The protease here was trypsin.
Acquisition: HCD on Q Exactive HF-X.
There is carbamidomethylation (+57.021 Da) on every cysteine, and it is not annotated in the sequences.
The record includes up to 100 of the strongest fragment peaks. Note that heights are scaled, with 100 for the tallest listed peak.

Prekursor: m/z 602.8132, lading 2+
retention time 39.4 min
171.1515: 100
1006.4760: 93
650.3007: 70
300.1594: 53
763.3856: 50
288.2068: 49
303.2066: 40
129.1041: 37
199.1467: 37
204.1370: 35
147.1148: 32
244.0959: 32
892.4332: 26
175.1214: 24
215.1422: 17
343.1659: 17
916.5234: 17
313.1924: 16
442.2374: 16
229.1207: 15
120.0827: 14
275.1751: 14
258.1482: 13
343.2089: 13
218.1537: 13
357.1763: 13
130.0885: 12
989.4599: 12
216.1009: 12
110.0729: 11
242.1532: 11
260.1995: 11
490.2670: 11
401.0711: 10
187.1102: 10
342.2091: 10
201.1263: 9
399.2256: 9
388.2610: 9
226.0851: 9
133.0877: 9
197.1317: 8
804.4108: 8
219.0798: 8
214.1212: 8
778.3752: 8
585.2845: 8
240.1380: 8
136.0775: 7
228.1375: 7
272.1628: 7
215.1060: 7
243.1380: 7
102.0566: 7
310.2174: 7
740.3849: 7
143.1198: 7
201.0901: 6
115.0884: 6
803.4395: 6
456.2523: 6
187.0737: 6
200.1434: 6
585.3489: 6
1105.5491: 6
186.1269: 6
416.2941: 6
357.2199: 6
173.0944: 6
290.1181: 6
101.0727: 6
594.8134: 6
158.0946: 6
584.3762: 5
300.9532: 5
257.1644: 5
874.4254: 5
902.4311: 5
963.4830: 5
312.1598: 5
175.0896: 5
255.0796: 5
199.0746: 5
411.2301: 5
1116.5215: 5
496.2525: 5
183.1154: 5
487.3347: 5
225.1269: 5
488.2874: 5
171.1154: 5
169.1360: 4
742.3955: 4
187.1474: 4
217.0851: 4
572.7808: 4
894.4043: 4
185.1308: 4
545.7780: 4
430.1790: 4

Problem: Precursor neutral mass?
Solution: Computed: 1203.612 Da. Method: (m/z − 1.00728) × 2.

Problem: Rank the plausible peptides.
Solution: VVNEICSDLR (prob. 0.99)

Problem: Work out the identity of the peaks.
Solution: [(102.0566, "E immonium"), (158.0946, "y1-NH3"), (171.1515, "a2"), (175.1214, "y1"), (199.1467, "b2"), (288.2068, "y2"), (313.1924, "b3"), (343.1659, "internal VNE"), (442.2374, "b4"), (456.2523, "internal VNEI"), (490.2670, "y4"), (650.3007, "y5"), (763.3856, "y6"), (874.4254, "y7-H2O"), (892.4332, "y7"), (989.4599, "y8-NH3"), (1006.4760, "y8"), (1105.5491, "y9")]

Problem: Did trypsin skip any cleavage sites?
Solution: Missed sites: 0.